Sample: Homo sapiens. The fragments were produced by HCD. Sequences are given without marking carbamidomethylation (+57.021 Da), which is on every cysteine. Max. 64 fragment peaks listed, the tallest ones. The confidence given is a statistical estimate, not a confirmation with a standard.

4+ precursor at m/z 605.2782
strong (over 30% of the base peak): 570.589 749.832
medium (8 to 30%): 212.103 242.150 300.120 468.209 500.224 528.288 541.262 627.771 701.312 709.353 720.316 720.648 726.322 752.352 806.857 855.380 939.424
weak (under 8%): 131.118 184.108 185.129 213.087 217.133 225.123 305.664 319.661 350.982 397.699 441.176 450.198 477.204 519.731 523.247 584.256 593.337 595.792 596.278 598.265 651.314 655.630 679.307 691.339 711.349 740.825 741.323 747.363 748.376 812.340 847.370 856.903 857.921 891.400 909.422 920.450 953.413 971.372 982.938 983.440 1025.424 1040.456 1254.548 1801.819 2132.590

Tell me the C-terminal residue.
That is arginine (R).

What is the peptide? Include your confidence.
IQPDSPAPNPFSEEDEHPQQR
ID confidence: 0.99

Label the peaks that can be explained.
| m/z | ion |
|---|---|
| 528.29 | y4 |
| 397.70 | y6 2+ |
| 909.42 | y7 |
| 519.73 | y8 2+ |
| 584.26 | y9 2+ |
| 627.77 | y10 2+ |
| 701.31 | y11 2+ |
| 749.83 | y12 2+ |
| 500.22 | y12 3+ |
| 806.86 | y13 2+ |
| 855.38 | y14 2+ |
| 570.59 | y14 3+ |
| 939.42 | y16 2+ |
| 982.94 | y17 2+ |
| 655.63 | y17 3+ |
| 1040.46 | y18 2+ |
| 726.32 | y19 3+ |
| 242.15 | b2 |
| 541.26 | b5 |
| 709.35 | b7 |
| 920.45 | b9 |
| 891.40 | y7-H2O |
| 740.83 | y12-H2O 2+ |
| 741.32 | y12-NH3 2+ |
| 225.12 | b2-NH3 |
| 523.25 | b5-H2O |
| 691.34 | b7-H2O |
| 184.11 | int. PN-CO |
| 212.10 | int. PN |
| 213.09 | int. PD |
| 300.12 | int. PDS |
| 468.21 | int. PDSPA |
| 983.44 | y17 2+ isotope |

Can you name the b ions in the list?
b2, b5, b7 and b9.

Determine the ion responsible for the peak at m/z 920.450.
What appears at m/z 920.450 is b9, namely the first 9 residues (IQPDSPAPN), charge 1+.

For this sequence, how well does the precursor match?
Expected m/z 605.2794; deviation -1.9 ppm.